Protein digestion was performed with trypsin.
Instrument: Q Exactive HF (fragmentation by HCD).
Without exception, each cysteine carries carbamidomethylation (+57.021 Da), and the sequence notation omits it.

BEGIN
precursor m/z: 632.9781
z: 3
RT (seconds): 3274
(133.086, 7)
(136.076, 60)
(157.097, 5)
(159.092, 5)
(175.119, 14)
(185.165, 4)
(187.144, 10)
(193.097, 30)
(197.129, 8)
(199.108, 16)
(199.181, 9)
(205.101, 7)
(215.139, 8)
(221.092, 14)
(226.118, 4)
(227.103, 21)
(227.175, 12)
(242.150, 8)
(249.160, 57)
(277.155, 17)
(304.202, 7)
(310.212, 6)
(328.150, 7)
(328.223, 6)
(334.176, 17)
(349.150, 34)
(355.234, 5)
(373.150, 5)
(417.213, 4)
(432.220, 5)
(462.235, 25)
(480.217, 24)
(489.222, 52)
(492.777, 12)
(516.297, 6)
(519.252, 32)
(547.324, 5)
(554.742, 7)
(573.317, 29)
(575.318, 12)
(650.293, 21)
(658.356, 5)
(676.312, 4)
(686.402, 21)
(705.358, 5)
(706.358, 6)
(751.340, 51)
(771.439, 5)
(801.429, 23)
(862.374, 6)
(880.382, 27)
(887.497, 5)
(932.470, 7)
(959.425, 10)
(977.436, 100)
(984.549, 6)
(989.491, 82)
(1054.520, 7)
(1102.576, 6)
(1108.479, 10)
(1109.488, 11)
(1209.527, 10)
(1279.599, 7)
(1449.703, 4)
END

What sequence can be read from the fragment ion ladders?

At charge 3+, a precursor m/z of 632.9781 gives a neutral mass of 1895.912 Da.

y series, reading in from the C-terminus, initial value water plus a proton (19.018):
y1 175.119: +156.101 = R
y3 432.220: +257.101 = perhaps A + W, or C(+57.02) + P, or E + Q (order unknown)
y4 519.252: +87.032 = S
y5 650.293: +131.041 = M
y6 751.340: +101.047 = T
y7 880.382: +129.042 = E
y8 977.436: +97.054 = P
y9 1108.479: +131.043 = M
y10 1209.527: +101.048 = T
Subtract the last y ion from the whole peptide (MH+): 687.39 = a gap (residues unknown)

b series from the N-terminal end, starting value H+ (1.007):
b2 221.092: +220.085 = perhaps G + Y (order unknown)
b3 349.150: +128.058 = Q
b4 462.235: +113.085 = L/I
b5 575.318: +113.083 = L/I

Across the two ladders, b 575.318 to the complement of y 1209.527: 113.08 = L/I

That gives (220.085 Da)QLLLTMPETMS(257.101 Da)R; these steps do not settle the rest. L = Leu or Ile.

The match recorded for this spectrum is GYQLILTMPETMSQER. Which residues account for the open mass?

GY accounts for the 220.085 gap (calc. 220.085).
QE accounts for the 257.101 gap (calc. 257.101).
The peptide's calculated mass is 1895.912 Da.

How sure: secure
Ion assignments:
136.08,imm Y
175.12,y1
187.14,int. LT-CO
193.10,a2
197.13,int. LT-H2O
199.11,int. PE-CO
199.18,int. LI-CO
215.14,int. LT
221.09,b2
227.10,int. PE
227.18,int. LI
242.15,int. QL
310.21,int. ILT-H2O
328.15,int. PET
328.22,int. ILT
349.15,b3
355.23,int. QLI
432.22,y3
462.24,b4
480.22,y8-H2O^2
489.22,y8^2
519.25,y4
547.32,a5
554.74,y9^2
575.32,b5
650.29,y5
751.34,y6
771.44,b7-H2O
862.37,y7-H2O
880.38,y7
959.43,y8-H2O
977.44,y8
1108.48,y9
1109.49,y9 iso1
1209.53,y10
Looks chimeric with: YLGMDIGPMLR, charge 2, m/z 633.32; its peaks: b2 277.16, b3 334.18, y4 516.30, y5 573.32, y6 686.40, y7 801.43, y8 932.47, y9 989.49, y10 1102.58